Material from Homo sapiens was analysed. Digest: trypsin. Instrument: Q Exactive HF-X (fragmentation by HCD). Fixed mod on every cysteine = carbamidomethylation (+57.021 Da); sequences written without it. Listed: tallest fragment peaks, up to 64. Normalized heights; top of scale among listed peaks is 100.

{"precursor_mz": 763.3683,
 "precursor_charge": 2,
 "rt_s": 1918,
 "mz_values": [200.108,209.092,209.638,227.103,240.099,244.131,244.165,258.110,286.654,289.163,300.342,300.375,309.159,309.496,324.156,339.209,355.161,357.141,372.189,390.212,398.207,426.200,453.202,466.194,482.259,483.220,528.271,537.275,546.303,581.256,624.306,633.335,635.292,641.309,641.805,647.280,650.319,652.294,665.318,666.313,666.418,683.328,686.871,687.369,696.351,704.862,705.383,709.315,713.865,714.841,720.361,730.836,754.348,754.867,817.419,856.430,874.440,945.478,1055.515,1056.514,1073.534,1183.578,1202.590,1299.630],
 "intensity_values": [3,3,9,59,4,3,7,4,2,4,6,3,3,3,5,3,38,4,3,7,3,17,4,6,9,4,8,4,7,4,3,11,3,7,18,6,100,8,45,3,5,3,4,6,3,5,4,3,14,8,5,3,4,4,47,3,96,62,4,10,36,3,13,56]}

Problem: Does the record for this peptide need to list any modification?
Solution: Nope.

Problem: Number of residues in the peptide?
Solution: 15 amino acid residues.

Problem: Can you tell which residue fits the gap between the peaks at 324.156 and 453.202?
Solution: A residue mass of 129.043, that of glutamate (E), matches the observed gap of 129.046.

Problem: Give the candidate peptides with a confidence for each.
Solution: {"PEPEQAGPSSGVTNR": "99%"}

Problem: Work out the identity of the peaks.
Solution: b2-H2O (209.092), b2 (227.103), internal-EQ-H2O (240.099), internal-SGV (244.131), internal-EQ (258.110), y2 (289.163), b3 (324.156), internal-PEQ (355.161), internal-GVTN (372.189), y3 (390.212), internal-PEQA (426.200), b4 (453.202), internal-PEQAG (483.220), y11-H2O^2 (528.271), y11^2 (537.275), y5 (546.303), b5 (581.256), y6 (633.335), y13-H2O^2 (641.309), y13-NH3^2 (641.805), y13^2 (650.319), b6 (652.294), b7 (709.315), y14^2 (714.841), y7 (720.361), precursor-NH3^2 (754.867), y8 (817.419), y9-H2O (856.430), y9 (874.440), y10 (945.478), y11-H2O (1055.515), y11-NH3 (1056.514), y11 (1073.534), y12 (1202.590), y13 (1299.630)

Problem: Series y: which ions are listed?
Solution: y2, y3, y5, y6, y7, y8, y9, y10, y11, y12, y13 and y14.

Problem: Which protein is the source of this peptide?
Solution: Ubiquitin carboxyl-terminal hydrolase 11 (USP11, P51784), residues 679 to 693.

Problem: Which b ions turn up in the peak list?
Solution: b2, b3, b4, b5, b6 and b7.